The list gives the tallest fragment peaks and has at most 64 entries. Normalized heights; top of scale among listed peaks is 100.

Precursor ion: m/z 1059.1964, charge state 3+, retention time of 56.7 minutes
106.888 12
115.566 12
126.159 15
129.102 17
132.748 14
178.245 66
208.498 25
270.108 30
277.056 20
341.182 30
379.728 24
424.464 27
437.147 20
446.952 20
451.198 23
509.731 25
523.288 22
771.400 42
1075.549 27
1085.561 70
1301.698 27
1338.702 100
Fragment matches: y5 (523.288), y7 +FT (771.400), y10 +SQV (1085.561), y13 +PGV (1338.702), b10 (1075.549), b12 +IL (1301.698), y1-H2O (129.102), internal-DPG (270.108), internal-PGVS (341.182)
Possible sequences:
- EKFEQAGLTAILGC[+57.0215]GFDPGVSQVFTAYAAK (confidence 60%)
Observed mass: 3174.567 Da

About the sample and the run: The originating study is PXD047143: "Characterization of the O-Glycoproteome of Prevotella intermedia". Sample species: Prevotella intermedia ATCC 25611 = DSM 20706. Conditions of this sample: strain: ATCC 25611. Protease for the digest: trypsin. Mass spectrometer: Orbitrap Fusion Lumos.